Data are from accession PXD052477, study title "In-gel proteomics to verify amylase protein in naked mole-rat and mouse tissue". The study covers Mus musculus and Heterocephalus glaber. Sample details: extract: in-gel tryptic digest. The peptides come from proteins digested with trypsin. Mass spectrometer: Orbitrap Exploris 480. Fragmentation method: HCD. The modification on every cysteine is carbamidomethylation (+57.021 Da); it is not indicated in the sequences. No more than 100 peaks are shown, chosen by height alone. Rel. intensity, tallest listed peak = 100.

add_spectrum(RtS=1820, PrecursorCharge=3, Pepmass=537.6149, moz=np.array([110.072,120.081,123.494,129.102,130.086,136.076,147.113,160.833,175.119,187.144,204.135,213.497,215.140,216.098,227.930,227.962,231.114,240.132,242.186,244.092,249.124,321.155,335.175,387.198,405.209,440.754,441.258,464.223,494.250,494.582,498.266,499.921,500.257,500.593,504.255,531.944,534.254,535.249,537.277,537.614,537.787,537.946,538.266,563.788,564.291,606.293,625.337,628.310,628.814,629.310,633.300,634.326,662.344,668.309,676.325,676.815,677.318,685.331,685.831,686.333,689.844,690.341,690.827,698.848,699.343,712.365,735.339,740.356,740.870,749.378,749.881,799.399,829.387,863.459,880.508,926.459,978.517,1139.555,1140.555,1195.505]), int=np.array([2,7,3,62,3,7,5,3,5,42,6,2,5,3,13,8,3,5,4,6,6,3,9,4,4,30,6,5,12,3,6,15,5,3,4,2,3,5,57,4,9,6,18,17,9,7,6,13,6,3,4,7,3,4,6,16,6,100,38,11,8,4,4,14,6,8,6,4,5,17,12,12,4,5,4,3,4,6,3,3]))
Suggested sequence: IKNEMDSTLTFRR (prob. 0.99)
Modifications: none
Molecular formula: C68H115N21O22S
Calculated mass: 1609.8246 Da
Error: -1.1 ppm
Cleavages seen: 7 of 12
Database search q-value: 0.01
From protein: Succinate dehydrogenase [ubiquinone] iron-sulfur subunit, mitochondrial (Sdhb, G5BZN6)
Organism: Heterocephalus glaber
Neutral mass: 1609.823 Da
Fragment ions: y11++ (685.331), internal TL-CO (187.144), y11++ iso1 (685.831), y7++ (440.754), y12++ (749.378), y9++ (563.788), y11-NH3++ (676.815), y12+++ (499.921), y10++ (628.310), y12++ iso1 (749.881), y11++ iso2 (686.333), y9++ iso1 (564.291), F immonium (120.081), internal TF (249.124), y10++ iso1 (628.814), p+++ iso1 (537.946), y11-NH3++ iso1 (677.318), y11-H2O++ (676.325), y8++ (498.266), internal NE (244.092), y7++ iso1 (441.258), y1+ (175.119), internal TL (215.140), y12+++ iso1 (500.257), y12-NH3++ (740.870), y7+ (880.508), p+++ (537.614), b2+ (242.186), internal TF-H2O (231.114), y12+++ iso2 (500.593), y10++ iso2 (629.310), internal NE-CO (216.098), p-NH3+++ (531.944)